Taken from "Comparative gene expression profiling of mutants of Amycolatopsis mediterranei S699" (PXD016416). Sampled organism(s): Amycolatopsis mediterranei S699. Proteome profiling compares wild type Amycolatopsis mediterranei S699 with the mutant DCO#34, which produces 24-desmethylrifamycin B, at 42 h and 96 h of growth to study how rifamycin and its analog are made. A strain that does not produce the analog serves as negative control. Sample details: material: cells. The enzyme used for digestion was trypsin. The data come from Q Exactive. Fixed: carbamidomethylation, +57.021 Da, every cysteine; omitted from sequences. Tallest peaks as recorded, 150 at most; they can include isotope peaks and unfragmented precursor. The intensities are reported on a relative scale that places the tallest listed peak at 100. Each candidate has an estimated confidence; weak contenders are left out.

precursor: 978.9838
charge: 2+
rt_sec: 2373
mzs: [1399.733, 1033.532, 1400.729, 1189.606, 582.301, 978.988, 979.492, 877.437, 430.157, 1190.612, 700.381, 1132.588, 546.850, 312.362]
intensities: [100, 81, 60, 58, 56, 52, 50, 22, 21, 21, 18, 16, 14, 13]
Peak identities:
mz,ion
1399.73,y13
1033.53,y9
1400.73,y13 isotope
1189.61,y11
582.30,y4
978.99,p++
979.49,p++ isotope
877.44,y7
430.16,b4
1190.61,y11 isotope
700.38,y13++
1132.59,y10
What it could be:
- NEGEQPIGVGVGTHPYFR [0.90]
Explained intensity: 95%
Taxon: Amycolatopsis mediterranei
Residues the ladder does not order: N1-E4, P6-I7, G10-V11, G12-H14, P15-R18